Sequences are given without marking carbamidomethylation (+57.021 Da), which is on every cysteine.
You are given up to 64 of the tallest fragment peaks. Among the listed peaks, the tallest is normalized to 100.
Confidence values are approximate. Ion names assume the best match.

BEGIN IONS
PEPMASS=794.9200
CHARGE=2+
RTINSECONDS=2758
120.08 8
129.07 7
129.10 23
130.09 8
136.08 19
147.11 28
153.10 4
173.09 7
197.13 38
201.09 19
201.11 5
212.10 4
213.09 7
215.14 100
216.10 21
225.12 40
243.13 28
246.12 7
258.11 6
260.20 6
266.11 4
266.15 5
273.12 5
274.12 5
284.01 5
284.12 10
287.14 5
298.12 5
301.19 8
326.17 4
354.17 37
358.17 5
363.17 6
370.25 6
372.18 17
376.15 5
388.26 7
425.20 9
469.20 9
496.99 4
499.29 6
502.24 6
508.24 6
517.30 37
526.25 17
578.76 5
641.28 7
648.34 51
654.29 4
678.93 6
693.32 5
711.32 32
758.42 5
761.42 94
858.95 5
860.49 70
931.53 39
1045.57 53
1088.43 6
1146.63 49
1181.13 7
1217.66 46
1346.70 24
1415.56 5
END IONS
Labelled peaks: 129.10 is y1-H2O | 130.09 is y1-NH3 | 147.11 is y1 | 173.09 is AT internal | 201.09 is EA internal | 215.14 is a2 | 216.10 is TN internal | 225.12 is b2-H2O | 243.13 is b2 | 258.11 is EQ internal | 260.20 is y2 | 287.14 is ATN internal | 354.17 is b3-H2O | 358.17 is ATNA internal | 370.25 is y3-H2O | 372.18 is b3 | 388.26 is y3 | 425.20 is b4-H2O | 499.29 is y4-H2O | 502.24 is LMEQ internal | 517.30 is y4 | 526.25 is b5-H2O | 641.28 is b6-NH3 | 648.34 is y5 | 711.32 is b7-H2O | 761.42 is y6 | 860.49 is y7 | 931.53 is y8 | 1045.57 is y9 | 1146.63 is y10 | 1217.66 is y11 | 1346.70 is y12
Peptide matches:
- EIEATNAVLMEQIK (99%)
Precursor mass error: +4.8 ppm | Intensity explained: 80% | Backbone bonds with an ion: 12 of 13

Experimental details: Sample origin: Homo sapiens. For digestion, trypsin was used. The fragments were produced by HCD.